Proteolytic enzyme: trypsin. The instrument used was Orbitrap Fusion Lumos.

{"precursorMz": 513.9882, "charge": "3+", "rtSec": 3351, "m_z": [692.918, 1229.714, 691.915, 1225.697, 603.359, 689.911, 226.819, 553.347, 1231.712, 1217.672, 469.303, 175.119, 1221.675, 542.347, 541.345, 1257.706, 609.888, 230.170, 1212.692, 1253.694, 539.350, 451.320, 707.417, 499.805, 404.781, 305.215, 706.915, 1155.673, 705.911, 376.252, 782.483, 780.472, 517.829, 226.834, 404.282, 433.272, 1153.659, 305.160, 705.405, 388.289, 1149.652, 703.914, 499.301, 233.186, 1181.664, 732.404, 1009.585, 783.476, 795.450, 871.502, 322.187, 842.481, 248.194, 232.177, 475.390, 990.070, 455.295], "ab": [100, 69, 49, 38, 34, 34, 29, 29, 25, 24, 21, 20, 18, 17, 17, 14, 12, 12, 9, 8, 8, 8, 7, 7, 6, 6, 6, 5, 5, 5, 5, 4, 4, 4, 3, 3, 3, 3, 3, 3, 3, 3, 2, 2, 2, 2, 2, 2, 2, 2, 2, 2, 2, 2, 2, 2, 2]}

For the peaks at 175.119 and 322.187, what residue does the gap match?
That is a gap of 147.068, so it matches phenylalanine (F) (residue mass 147.068).

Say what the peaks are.
175.119 [y1]; 322.187 [y2]; 603.359 [y5]; 732.404 [y6]; 376.252 [b1]; 404.781 [b2^2]; 469.303 [b3^2]; 517.829 [b4^2]; 553.347 [b5^2]; 609.888 [b6^2]; 305.160 [y2-NH3]; 305.215 [intact tag]

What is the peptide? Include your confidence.
(tmtpro)-AK(tmtpro)EPALFR - high

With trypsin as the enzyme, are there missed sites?
Yes: after K2 (1 in all).

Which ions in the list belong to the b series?
b1, b2, b3, b4, b5 and b6.

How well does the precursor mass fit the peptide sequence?
The error is -0.1 ppm relative to the theoretical m/z of 513.9883.